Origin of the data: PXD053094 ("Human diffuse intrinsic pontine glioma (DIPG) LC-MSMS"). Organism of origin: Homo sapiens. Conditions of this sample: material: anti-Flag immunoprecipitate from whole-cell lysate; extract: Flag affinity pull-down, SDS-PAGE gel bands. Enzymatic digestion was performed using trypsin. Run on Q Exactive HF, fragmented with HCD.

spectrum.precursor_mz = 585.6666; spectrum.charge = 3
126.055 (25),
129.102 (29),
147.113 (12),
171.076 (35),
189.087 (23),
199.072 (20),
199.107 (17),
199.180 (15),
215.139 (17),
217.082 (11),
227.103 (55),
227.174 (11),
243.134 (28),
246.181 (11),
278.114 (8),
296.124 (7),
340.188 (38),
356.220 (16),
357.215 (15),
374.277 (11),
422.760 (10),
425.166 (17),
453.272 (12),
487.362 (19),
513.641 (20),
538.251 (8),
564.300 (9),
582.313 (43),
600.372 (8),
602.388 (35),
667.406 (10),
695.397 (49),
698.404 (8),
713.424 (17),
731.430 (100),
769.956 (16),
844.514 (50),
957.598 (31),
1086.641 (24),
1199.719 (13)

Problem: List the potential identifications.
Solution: ESPELLELIEDLKVK
Confidence in the match: very strong, 99%

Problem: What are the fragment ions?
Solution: 731.430 [y6] | 227.103 [internal PE] | 844.514 [y7] | 695.397 [internal PELLEL] | 582.313 [internal PELLE] | 340.188 [internal PEL] | 602.388 [y5] | 957.598 [y8] | 129.102 [y1-H2O] | 243.134 [internal EL] | 1086.641 [y9] | 189.087 [a2] | 199.072 [b2-H2O] | 513.641 [y13 3+] | 487.362 [y4] | 215.139 [internal EL-CO] | 425.166 [b4-H2O] | 199.107 [internal PE-CO] | 713.424 [y6-H2O] | 356.220 [internal ELL] | 769.956 [y13 2+] | 199.180 [internal LL-CO] | 357.215 [y6-H2O 2+] | 1199.719 [y10] | 453.272 [internal PELL] | 147.113 [y1] | 217.082 [b2] | 246.181 [y2] | 374.277 [y3] | 227.174 [internal LL] | 422.760 [y7 2+] | 538.251 [b5-H2O] | 600.372 [y10 2+] | 296.124 [b3-H2O]